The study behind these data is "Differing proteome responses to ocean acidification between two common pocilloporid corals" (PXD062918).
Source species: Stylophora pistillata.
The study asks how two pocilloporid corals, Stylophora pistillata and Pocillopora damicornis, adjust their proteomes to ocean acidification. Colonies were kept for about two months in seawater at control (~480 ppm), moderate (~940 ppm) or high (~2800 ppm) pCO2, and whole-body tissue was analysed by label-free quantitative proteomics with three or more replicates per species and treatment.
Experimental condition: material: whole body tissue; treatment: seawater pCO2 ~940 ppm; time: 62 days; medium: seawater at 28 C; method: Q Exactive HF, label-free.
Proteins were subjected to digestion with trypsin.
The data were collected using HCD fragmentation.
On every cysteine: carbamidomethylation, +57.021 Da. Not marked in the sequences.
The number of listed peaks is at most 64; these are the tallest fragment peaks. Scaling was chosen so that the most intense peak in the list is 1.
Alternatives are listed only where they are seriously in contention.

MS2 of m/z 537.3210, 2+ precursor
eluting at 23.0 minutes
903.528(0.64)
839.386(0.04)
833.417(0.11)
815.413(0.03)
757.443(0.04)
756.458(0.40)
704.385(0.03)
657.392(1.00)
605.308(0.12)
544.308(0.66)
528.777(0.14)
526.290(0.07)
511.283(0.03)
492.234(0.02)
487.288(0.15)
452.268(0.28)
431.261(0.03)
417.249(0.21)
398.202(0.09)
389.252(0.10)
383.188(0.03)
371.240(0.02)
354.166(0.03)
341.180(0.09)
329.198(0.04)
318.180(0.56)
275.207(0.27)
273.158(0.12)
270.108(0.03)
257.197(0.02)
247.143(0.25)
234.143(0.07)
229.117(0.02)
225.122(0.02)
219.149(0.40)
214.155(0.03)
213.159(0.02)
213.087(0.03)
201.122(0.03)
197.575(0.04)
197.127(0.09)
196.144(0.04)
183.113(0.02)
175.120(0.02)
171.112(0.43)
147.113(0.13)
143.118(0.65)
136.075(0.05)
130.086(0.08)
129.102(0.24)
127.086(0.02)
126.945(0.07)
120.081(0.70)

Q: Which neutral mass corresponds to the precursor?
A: 1072.627 Da, which is the difference m/z − 1.00728 multiplied by 2.

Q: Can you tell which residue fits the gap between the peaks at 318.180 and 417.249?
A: The distance between the peaks is 99.069, which fits the residue mass of valine (V), 99.068.

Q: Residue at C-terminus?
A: K, lysine.

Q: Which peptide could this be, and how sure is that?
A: AVFVIGPDKK, 0.99

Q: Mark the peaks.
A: 147.11 [y1 +K] | 275.21 [y2 +K] | 487.29 [y4 +PD] | 544.31 [y5 +G] | 657.39 [y6 +I] | 329.20 [y6++] | 756.46 [y7 +V] | 903.53 [y8 +F] | 452.27 [y8++] | 171.11 [b2 +AV] | 318.18 [b3 +F] | 417.25 [b4 +V] | 129.10 [y1-H2O] | 130.09 [y1-NH3] | 257.20 [y2-H2O] | 143.12 [a2] | 389.25 [a4] | 213.09 [internal PD] | 213.16 [internal VI] | 219.15 [internal VF-CO] | 247.14 [internal VF] | 270.11 [internal GPD] | 341.18 [internal PDK] | 398.20 [internal GPDK] | 120.08 [F immonium]